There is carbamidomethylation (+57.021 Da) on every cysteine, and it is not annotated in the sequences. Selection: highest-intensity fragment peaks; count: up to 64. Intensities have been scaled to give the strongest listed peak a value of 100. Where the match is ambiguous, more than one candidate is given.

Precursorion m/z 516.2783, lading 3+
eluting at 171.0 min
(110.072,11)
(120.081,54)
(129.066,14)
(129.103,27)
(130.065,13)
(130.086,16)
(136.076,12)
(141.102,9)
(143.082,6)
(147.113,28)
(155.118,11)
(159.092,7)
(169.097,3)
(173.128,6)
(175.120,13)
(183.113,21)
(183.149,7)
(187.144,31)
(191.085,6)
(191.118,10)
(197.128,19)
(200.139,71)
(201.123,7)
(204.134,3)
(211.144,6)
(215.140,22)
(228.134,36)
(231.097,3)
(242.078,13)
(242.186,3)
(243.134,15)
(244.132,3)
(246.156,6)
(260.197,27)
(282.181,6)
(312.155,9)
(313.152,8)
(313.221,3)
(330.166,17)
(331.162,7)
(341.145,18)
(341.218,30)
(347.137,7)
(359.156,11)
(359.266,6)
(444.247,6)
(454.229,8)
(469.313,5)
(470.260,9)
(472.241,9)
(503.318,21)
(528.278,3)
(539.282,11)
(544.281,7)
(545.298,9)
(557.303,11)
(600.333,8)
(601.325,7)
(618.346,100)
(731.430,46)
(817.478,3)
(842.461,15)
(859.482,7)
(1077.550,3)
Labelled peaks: 129.103 = y1-H2O; 130.086 = y1-NH3; 147.113 = y1; 200.139 = a2; 215.140 = y4-NH3++; 228.134 = b2; 242.186 = y2-H2O; 243.134 = IE internal; 260.197 = y2; 312.155 = IES-H2O internal; 313.221 = a3; 330.166 = IES internal; 341.218 = b3; 347.137 = SMQ internal; 359.156 = N[+0.9840]GSV internal; 359.266 = y3; 470.260 = b4; 503.318 = y5; 539.282 = y10++; 600.333 = y6-H2O; 601.325 = y6-NH3; 618.346 = y6; 731.430 = y7; 842.461 = y8-NH3; 859.482 = y8; 1077.550 = y10
Candidate peptides:
1) NLIESMQIN[+0.9840]GSVLK: 99%
Modifications: deamidation on N9; Monoisotopic mass: 1545.8072 Da; Cleavages seen: 10 of 13; From protein: Trifunctional purine biosynthetic protein adenosine-3 (GART, P22102)

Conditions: The sample was taken from Homo sapiens. Enzyme: trypsin. Frag. method: HCD.